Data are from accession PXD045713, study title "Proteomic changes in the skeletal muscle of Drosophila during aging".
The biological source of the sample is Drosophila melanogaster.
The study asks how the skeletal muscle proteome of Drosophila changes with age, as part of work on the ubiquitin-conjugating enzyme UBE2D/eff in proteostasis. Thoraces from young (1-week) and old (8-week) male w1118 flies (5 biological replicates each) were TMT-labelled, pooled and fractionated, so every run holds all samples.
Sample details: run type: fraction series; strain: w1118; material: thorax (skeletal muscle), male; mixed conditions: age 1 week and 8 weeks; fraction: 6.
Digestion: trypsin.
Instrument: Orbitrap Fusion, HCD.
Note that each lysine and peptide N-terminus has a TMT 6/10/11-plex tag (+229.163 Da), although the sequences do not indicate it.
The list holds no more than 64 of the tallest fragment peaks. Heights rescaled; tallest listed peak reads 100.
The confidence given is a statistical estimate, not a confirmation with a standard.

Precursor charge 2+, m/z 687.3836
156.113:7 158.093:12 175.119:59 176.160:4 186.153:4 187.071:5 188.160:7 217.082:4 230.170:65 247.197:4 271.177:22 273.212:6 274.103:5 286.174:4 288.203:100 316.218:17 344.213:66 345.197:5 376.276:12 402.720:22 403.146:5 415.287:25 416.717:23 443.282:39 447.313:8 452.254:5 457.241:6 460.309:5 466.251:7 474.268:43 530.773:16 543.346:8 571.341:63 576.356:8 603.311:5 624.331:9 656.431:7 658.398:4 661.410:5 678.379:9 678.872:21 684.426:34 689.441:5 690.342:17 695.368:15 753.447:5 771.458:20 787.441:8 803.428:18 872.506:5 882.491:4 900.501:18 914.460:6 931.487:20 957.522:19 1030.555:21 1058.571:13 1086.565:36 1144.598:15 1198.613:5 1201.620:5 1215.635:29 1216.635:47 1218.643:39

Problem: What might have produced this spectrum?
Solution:
  NVQLSEGEIR	99%

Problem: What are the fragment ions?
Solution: [(175.12, "y1 +R"), (288.20, "y2 +I"), (474.27, "y4 +GE"), (603.31, "y5 +E"), (690.34, "y6 +S"), (803.43, "y7 +L"), (931.49, "y8 +Q"), (466.25, "y8(2+)"), (1030.56, "y9 +V"), (344.21, "b1 +N"), (443.28, "b2 +V"), (571.34, "b3 +Q"), (684.43, "b4 +L"), (771.46, "b5 +S"), (900.50, "b6 +E"), (957.52, "b7 +G"), (1086.57, "b8 +E"), (158.09, "y1-NH3"), (271.18, "y2-NH3"), (457.24, "y4-NH3"), (914.46, "y8-NH3"), (753.45, "b5-H2O"), (882.49, "b6-H2O"), (316.22, "a1"), (415.29, "a2"), (543.35, "a3"), (656.43, "a4"), (872.51, "a6"), (1058.57, "a8"), (678.38, "precursor-H2O(2+)"), (678.87, "precursor-NH3(2+)"), (187.07, "int(EG)"), (217.08, "int(SE)"), (274.10, "int(SEG)"), (403.15, "int(SEGE)"), (230.17, "intact tag")]
Further peaks fit a co-eluting peptide: QHEAHVEIAQLEAK, charge 3, m/z 687.72; its peaks: y1 376.28, y2 447.31, y3 576.36, b3 624.33, y4 689.44, b4 695.37